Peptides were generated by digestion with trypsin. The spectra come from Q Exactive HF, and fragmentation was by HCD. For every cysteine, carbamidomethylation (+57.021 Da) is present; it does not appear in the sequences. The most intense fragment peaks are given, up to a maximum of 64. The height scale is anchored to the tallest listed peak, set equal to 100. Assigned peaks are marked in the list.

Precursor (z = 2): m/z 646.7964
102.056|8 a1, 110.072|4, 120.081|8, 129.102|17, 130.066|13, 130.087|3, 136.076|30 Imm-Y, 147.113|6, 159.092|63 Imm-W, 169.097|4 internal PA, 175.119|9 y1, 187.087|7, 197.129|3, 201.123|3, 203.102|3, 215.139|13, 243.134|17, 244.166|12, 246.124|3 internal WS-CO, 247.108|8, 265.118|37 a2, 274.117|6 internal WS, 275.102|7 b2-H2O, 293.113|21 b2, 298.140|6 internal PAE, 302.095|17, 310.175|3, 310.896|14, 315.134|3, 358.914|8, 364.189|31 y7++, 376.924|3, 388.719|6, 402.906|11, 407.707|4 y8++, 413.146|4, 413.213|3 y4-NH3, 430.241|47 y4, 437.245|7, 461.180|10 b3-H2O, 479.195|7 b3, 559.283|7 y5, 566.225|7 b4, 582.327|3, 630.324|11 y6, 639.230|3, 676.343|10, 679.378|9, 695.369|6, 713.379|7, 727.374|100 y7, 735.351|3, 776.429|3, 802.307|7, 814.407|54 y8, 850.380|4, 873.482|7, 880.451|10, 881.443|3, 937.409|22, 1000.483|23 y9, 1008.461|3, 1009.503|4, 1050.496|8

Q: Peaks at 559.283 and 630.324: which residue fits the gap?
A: The match is alanine (A): gap 71.041, residue mass 71.037.

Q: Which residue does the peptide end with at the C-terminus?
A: Arginine (R).

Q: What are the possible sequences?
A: EYWSPAEPSAR - almost certain, 99%